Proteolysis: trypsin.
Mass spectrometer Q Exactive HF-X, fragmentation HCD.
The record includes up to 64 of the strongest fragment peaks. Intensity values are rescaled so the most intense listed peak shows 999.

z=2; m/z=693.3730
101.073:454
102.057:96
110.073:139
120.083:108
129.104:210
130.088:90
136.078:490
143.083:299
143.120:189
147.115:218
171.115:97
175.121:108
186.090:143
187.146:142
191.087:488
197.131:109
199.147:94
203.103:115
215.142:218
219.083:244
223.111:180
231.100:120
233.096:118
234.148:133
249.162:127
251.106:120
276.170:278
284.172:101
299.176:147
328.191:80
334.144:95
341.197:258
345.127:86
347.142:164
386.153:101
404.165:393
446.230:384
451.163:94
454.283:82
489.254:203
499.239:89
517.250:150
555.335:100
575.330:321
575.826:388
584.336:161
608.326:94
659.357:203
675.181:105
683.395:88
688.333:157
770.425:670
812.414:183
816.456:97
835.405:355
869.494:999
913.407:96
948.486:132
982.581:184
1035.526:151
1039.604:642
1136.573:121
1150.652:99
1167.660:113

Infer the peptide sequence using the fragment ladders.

The precursor has m/z 693.3730 and charge 2+, which gives a neutral mass of 1384.731 Da.

The y ladder begins at 19.018 (water plus a proton) and is read from the C-terminus:
y1 147.115: +128.097 = K
y2 284.172: +137.057 = H
y3 341.197: +57.025 = G
y4 454.283: +113.086 = L/I
y5 555.335: +101.052 = T
y6 683.395: +128.060 = Q
y7 770.425: +87.030 = S
y8 869.494: +99.069 = V
y9 982.581: +113.087 = L/I
y10 1039.604: +57.023 = G
y11 1167.660: +128.056 = Q
MH+ - last y ion: 218.08 = perhaps A + M(+15.99), or M + S (order unknown)

Starting from a proton (1.007), the b series reads from the N-terminus:
b2 219.083: +218.076 = perhaps A + M(+15.99), or M + S (order unknown)
b3 347.142: +128.059 = Q
b4 404.165: +57.023 = G
b5 517.250: +113.085 = L/I

Result: [218.076]QGLVSQTLGHK, incomplete where a mass is shown. L = Leu or Ile.

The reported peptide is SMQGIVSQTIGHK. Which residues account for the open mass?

The gap of 218.076 is SM, calculated 218.073.
Peptide mass: 1384.713 Da (calculated).

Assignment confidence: almost certain
Marked peaks: 101.07: imm(Q), 110.07: imm(H), 129.10: y1-H2O, 130.09: y1-NH3, 143.12: int. GI-CO, 147.12: y1, 171.12: int. GI, 186.09: int. QG, 187.15: int. TI-CO, 191.09: a2, 197.13: int. TI-H2O, 215.14: int. TI, 219.08: b2, 284.17: y2, 299.18: int. QGI, 341.20: y3, 347.14: b3, 386.15: b4-H2O, 404.17: b4, 454.28: y4, 489.25: a5, 499.24: b5-H2O, 517.25: b5, 555.34: y5, 575.33: y11-H2O++, 575.83: y11-NH3++, 584.34: y11++, 683.40: y6, 770.43: y7, 869.49: y8, 982.58: y9, 1039.60: y10, 1167.66: y11
Apparently also in the isolation window: YSTSLFNQPDSK (2+, m/z 693.84): 234.15: y2, 251.11: b2, 446.23: y4, 688.33: y6, 835.41: y7, 948.49: y8, 1035.53: y9, 1136.57: y10